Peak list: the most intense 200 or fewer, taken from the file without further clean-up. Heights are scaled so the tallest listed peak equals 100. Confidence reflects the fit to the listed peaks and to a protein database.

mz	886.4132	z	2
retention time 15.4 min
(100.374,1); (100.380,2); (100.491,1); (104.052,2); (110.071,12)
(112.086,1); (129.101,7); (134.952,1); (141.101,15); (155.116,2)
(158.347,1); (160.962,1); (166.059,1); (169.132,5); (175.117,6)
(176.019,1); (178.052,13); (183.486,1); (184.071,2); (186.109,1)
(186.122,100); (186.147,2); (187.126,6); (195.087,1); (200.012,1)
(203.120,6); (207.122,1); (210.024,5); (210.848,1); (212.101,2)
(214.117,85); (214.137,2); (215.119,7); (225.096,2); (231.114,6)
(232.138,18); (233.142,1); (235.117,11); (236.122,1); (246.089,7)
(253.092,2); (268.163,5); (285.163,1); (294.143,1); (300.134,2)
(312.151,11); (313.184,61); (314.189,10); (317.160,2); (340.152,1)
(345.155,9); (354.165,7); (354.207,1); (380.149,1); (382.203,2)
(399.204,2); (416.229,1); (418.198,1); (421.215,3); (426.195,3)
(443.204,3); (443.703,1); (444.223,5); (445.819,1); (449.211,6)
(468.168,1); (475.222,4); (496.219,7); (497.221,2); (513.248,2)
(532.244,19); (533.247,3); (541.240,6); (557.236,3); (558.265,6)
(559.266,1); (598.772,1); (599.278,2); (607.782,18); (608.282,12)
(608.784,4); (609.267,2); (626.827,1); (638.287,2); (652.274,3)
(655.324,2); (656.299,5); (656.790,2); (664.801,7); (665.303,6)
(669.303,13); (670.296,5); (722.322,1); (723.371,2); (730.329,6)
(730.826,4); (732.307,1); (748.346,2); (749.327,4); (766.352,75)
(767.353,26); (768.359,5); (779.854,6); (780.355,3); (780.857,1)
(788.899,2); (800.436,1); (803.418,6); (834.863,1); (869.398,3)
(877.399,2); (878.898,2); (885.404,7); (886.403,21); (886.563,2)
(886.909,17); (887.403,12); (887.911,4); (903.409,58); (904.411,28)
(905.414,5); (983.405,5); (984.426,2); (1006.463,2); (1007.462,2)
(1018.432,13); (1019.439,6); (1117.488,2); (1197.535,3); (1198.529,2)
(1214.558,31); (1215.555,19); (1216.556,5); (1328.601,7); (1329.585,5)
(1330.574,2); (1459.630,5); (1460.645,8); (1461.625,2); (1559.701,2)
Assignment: [+57.0215]-GVVMNPVDHPHGGGEGR
P(correct): 0.65
Other candidates: something unlisted, 0.35
Observed mass: 1770.812 Da
Explained peaks: 104.052 (imm M) | 110.071 (imm H) | 112.086 (imm R-NH3) | 175.117 (y1) | 186.122 (a2) | 187.126 (a2 M+1) | 195.087 (int(HG)) | 203.120 (int(VM-CO)) | 207.122 (int(HP-CO)) | 212.101 (int(NP)) | 214.117 (b2) | 215.119 (b2 M+1) | 225.096 (int(DH-CO)) | 231.114 (int(VM)) | 232.138 (y2) | 233.142 (y2 M+1) | 235.117 (int(HP)) | 236.122 (int(HP) M+1) | 246.089 (int(MN)) | 253.092 (int(DH)) | 312.151 (int(PVD)) | 313.184 (b3) | 314.189 (b3 M+1) | 345.155 (int(VMN)) | 416.229 (a4) | 418.198 (y4) | 426.195 (int(NPVD)) | 443.204 (y9-H2O++) | 443.703 (y9-H2O++ M+1) | 444.223 (b4) | 449.211 (int(PVDH)) | 475.222 (y5) | 532.244 (y6) | 533.247 (y6 M+1) | 541.240 (b5-NH3) | 558.265 (b5) | 559.266 (b5 M+1) | 598.772 (y12-H2O++) | 599.278 (y12-H2O++ M+1) | 607.782 (y12++) | 608.282 (y12++ M+1) | 608.784 (y12++ M+2) | 638.287 (b6-NH3) | 652.274 (y7-NH3) | 655.324 (b6) | 664.801 (y13++) | 665.303 (y13++ M+1) | 669.303 (y7) | 730.329 (y14++) | 730.826 (y14++ M+1) | 748.346 (y8-H2O) | 749.327 (y8-NH3) | 766.352 (y8) | 767.353 (y8 M+1) | 768.359 (y8 M+2) | 779.854 (y15++) | 780.355 (y15++ M+1) | 780.857 (y15++ M+2) | 877.399 (parent-H2O++) | 903.409 (y9) | 904.411 (y9 M+1) | 905.414 (y9 M+2) | 1006.463 (b9) | 1007.462 (b9 M+1) | 1018.432 (y10) | 1019.439 (y10 M+1) | 1197.535 (y12-NH3) | 1198.529 (y12-NH3 M+1) | 1214.558 (y12) | 1215.555 (y12 M+1) | 1216.556 (y12 M+2) | 1328.601 (y13) | 1459.630 (y14) | 1460.645 (y14 M+1)

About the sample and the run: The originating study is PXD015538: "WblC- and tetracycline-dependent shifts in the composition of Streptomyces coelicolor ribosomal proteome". Species of origin: Streptomyces coelicolor A3(2). Sample conditions: strain: A3(2); material: 70S ribosome fraction; genotype: wild type; treatment: untreated. The digestion used trypsin. Spectra were acquired by HCD fragmentation; the instrument was Q Exactive.